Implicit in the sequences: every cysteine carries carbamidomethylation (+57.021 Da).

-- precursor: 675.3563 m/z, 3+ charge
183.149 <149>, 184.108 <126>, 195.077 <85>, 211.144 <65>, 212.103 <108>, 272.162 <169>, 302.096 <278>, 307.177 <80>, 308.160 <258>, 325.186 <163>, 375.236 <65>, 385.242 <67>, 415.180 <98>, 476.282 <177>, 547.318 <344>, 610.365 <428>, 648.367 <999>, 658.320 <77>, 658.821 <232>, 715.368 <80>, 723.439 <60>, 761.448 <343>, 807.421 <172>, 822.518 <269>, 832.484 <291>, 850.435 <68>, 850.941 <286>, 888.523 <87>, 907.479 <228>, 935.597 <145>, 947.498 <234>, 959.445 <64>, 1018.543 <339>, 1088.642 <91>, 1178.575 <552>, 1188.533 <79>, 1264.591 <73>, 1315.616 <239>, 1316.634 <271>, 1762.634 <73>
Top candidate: NPLSAIIHCADAITATLSR 99%
Backbone bonds with an ion: 12 of 18
Protein: Histidine kinase group protein (SMACR_02891, A0A8S8ZH53)
Species: Sordaria macrospora
Assigned peaks:
ion	m/z
internal-PL-CO	183.149
a2	184.108
b2-NH3	195.077
internal-PL	211.144
b2	212.103
internal-LSA	272.162
b3-H2O	307.177
b3-NH3	308.160
b3	325.186
y3	375.236
internal-LSAI	385.242
y4	476.282
y5	547.318
y6	648.367
y12(2+)	658.320
y7	761.448
y8	832.484
y16(2+)	850.435
y9	947.498
y10	1018.543
y11	1178.575
y12	1315.616

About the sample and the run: Species of origin: Sordaria macrospora. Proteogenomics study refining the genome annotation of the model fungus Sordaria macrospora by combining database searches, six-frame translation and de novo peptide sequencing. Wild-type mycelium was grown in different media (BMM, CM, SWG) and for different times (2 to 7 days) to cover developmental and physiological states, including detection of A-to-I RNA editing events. Sample details: strain: R19027 (wild type); genotype: wild type; genome: PRJNA391581; material: mycelium; time: 7 days; medium: BMM liquid medium; method: trypsin digestion, pH 8. The digesting enzyme was trypsin.